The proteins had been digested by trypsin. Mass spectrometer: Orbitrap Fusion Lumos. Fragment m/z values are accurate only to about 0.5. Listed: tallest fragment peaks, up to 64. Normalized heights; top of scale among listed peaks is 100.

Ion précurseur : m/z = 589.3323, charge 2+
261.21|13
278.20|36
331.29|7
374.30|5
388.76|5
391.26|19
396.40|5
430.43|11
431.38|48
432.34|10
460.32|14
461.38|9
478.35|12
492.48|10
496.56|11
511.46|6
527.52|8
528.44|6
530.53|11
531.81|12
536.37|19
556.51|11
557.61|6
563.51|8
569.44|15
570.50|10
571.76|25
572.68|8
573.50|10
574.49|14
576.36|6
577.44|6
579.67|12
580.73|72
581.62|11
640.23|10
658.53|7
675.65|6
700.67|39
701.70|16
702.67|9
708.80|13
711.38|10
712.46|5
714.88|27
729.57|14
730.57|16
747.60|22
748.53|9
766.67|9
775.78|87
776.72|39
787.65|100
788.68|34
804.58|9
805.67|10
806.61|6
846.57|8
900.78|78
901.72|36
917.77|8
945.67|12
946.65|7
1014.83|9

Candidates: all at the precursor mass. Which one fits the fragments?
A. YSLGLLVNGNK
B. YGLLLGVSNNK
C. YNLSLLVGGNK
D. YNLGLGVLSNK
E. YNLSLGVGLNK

YNLSLGVGLNK, listed as E. Ion matches (b and y): 4 for A, 3 for B, 9 for C, 9 for D and 14 for E.

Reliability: 0.99
Identified fragments:
mz,ion
261.21,y2 or b2-17
278.20,b2
391.26,b3
431.38,y4
432.34,y4 iso1
460.32,b4-18
478.35,b4
530.53,y5
563.51,a5
573.50,b5-18
574.49,b5-17
580.73,prec-18^2+
700.67,y7
701.70,y7 iso1
729.57,b7-18
730.57,b7-17
747.60,b7
748.53,b7 iso1
787.65,y8
788.68,y8 iso1
804.58,b8
900.78,y9
901.72,y9 iso1
917.77,b9
1014.83,y10